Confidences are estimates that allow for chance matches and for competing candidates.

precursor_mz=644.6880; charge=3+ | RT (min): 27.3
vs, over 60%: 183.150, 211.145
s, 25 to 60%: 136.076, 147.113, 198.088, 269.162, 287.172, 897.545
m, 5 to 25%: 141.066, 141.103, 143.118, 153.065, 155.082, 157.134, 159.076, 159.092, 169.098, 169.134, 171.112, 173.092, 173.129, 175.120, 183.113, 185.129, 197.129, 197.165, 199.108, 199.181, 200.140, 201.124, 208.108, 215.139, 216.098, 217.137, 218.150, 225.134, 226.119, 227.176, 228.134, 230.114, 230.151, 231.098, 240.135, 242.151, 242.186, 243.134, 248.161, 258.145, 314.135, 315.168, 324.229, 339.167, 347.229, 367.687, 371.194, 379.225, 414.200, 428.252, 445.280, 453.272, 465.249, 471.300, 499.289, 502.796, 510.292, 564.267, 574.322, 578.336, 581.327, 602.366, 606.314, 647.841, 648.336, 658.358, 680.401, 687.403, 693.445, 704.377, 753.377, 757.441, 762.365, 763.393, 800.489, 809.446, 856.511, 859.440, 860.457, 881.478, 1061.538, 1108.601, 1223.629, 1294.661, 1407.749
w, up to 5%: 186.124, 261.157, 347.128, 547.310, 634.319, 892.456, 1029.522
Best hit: GTGVPIIADGGIKFSGDVTK
P(correct): 0.99
Modified residues: none
Elemental formula: C86H142N22O28
Calculated monoisotopic mass: 1931.0364 Da
Mass error: +3.0 ppm
Explained intensity: 31%
Bonds covered: 13 of 19
Protein's organism: Nitrospira moscoviensis
Order not shown by the fragments: G1-T2, P5-I6, G11-K13, S15-D17
Ion assignments: 147.113 y1 | 248.161 y2 | 347.229 y3 | 606.314 y6 | 753.377 y7 | 1108.601 y11 | 1223.629 y12 | 1294.661 y13 | 647.841 y13++ | 1407.749 y14 | 704.377 y14++ | 809.446 y16++ | 159.076 b2 | 216.098 b3 | 315.168 b4 | 881.478 b10 | 230.151 y2-H2O | 141.066 b2-H2O | 198.088 b3-H2O | 287.172 a4 | 228.134 internal-GGI | 240.135 internal-TGV-H2O | 258.145 internal-TGV | 324.229 internal-PII | 510.292 internal-PIIAD
Looks chimeric with: KISSM[+15.9949]KDLLPILEQVAK, 3+, precursor 643.71. Ions: 218.150 y2 | 242.186 b2 | 445.280 y4 | 574.322 y5 | 687.403 y6 | 800.489 y7 | 897.545 y8

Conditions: The sample was obtained from Nitrospira moscoviensis. The sample: strain: M-1; genome: NZ_CP011801.1; material: cells; medium: NOB mineral salts medium with nitrite; setting: membrane bioreactor, steady state; extract: membrane protein fraction (DDM solubilised). Digestion of the proteins employed trypsin. Tandem mass spectra were obtained on Q Exactive.